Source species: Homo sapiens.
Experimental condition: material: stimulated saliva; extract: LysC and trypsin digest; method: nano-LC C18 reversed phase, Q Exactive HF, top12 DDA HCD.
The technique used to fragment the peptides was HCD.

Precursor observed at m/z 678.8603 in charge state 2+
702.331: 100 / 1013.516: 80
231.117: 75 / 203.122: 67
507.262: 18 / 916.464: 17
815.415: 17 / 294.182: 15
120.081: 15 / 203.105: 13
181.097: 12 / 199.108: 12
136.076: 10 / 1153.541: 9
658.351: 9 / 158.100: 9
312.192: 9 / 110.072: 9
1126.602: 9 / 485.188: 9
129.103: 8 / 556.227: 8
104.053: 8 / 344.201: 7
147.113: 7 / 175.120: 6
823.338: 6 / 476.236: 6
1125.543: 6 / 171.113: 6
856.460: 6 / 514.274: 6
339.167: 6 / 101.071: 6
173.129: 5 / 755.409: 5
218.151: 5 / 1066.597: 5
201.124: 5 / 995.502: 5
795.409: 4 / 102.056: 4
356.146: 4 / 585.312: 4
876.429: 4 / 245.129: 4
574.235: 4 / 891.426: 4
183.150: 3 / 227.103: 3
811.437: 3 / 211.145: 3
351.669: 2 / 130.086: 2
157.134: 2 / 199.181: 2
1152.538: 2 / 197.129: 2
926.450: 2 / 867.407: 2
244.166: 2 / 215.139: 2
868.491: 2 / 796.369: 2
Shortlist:
#1 MVLPTIPEEEAK	99%
Modifications: none | Molecular formula: C60H101N13O20S | Calculated monoisotopic mass: 1355.7007 Da | Intensity explained: 75% | Protein match: Peroxiredoxin-6 (PRDX6, P30041) | Location: 188-199 | Taxon: Homo sapiens | Measured neutral mass: 1355.706 Da
Peak annotations: 147.11 (y1), 218.15 (y2), 476.24 (y4), 702.33 (y6), 351.67 (y6++), 815.42 (y7), 916.46 (y8), 1013.52 (y9), 507.26 (y9++), 1126.60 (y10), 231.12 (b2), 344.20 (b3), 129.10 (y1-H2O), 130.09 (y1-NH3), 201.12 (y2-NH3), 995.50 (y9-H2O), 203.12 (a2), 171.11 (int. PT-CO), 181.10 (int. PT-H2O), 183.15 (int. LP-CO), 197.13 (int. TI-H2O), 199.11 (int. PT), 211.15 (int. LP), 215.14 (int. TI), 227.10 (int. PE), 294.18 (int. LPT-H2O), 312.19 (int. LPT), 356.15 (int. PEE), 485.19 (int. PEEE), 556.23 (int. PEEEA), 102.06 (immonium E), 104.05 (immonium M)